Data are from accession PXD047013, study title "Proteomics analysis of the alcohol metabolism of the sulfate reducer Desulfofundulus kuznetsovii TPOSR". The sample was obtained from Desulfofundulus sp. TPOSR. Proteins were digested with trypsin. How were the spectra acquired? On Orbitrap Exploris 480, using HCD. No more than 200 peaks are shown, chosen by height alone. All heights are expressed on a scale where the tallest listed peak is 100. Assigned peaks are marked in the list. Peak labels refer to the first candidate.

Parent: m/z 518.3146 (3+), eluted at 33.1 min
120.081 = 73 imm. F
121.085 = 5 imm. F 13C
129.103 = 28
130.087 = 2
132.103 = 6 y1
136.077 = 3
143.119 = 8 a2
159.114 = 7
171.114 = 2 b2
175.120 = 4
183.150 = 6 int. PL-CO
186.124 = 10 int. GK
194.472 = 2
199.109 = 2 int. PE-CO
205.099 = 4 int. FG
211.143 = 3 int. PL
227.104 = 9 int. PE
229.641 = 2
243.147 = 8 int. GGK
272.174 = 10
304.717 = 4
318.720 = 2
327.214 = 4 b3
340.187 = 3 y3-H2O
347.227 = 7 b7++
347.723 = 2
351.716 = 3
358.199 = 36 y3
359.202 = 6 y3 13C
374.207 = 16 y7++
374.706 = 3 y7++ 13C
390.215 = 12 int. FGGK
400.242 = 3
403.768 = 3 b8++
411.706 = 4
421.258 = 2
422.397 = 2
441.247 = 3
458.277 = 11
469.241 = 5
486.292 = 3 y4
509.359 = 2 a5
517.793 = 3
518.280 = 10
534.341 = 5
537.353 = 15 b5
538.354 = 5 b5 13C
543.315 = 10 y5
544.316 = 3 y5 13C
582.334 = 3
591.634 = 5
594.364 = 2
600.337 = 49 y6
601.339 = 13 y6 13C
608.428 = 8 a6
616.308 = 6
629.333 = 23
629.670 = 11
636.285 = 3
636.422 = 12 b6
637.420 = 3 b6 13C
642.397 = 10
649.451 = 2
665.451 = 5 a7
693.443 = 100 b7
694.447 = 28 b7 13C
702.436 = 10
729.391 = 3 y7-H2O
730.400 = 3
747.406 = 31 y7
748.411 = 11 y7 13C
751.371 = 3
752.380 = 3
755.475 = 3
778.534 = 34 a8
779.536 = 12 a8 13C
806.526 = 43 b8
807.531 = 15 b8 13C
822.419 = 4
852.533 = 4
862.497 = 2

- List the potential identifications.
  AVRPLVGIFGGKPEL
Assignment confidence: very strong

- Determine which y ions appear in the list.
  y1, y3, y4, y5, y6 and y7.

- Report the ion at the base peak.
  The annotation at m/z 693.443 is b7, which stands for the first 7 residues (AVRPLVG), charge 1+.